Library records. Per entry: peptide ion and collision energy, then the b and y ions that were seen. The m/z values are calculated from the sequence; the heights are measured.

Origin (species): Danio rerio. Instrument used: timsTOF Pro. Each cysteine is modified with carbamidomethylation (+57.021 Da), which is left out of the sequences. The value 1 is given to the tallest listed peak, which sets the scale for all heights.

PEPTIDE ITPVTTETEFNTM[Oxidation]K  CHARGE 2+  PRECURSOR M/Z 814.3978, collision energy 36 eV
312.19 | 1.000 "b3"
613.36 | 0.978 "b6"
656.31 | 0.622 "y5"
785.35 | 0.889 "y6"
886.40 | 0.267 "y7"
1116.49 | 0.867 "y9"
1217.54 | 0.200 "y10"
1413.66 | 0.444 "y12"

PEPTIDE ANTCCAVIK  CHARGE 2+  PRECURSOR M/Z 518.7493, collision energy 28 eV
260.20 | 0.711 "y2"
287.14 | 1.000 "b3"
430.30 | 1.000 "y4"
447.17 | 0.981 "b4"
590.33 | 0.961 "y5"
678.23 | 0.596 "b6"
750.36 | 0.961 "y6"
777.30 | 0.385 "b7"
851.41 | 0.981 "y7"
965.45 | 0.789 "y8"

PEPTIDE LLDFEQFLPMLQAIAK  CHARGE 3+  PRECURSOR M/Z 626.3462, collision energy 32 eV
218.15 | 0.720 "y2"
227.18 | 1.000 "b2"
331.23 | 0.760 "y3"
342.20 | 0.480 "b3"
402.27 | 0.240 "y4"
436.26 | 0.920 "y8++"
530.33 | 0.380 "y5"
618.31 | 0.680 "b5"
643.41 | 0.940 "y6"
746.37 | 0.660 "b6"
774.45 | 0.360 "y7"
871.51 | 1.000 "y8"
882.47 | 0.280 "y15++"
893.44 | 0.420 "b7"
984.59 | 0.400 "y9"
1006.52 | 0.560 "b8"

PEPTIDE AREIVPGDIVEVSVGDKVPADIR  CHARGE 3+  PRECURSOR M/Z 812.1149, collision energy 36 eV
288.20 | 0.500 "y2"
525.80 | 0.676 "b10++"
569.34 | 0.743 "b5"
571.32 | 1.000 "y5"
578.82 | 0.635 "y11++"
670.39 | 0.446 "y6"
683.37 | 0.297 "b13++"
692.88 | 0.729 "y13++"
798.48 | 0.595 "y7"
798.95 | 0.581 "y15++"
818.93 | 0.176 "b16++"
838.44 | 0.297 "b8"
913.51 | 0.487 "y8"
932.51 | 0.392 "b18++"
933.50 | 0.635 "y18++"
951.53 | 0.459 "b9"
970.53 | 0.567 "y9"
1069.60 | 0.122 "y10"
1074.07 | 0.892 "b21++"
1104.10 | 0.554 "y21++"
1179.64 | 0.473 "b11"
1278.71 | 0.270 "b12"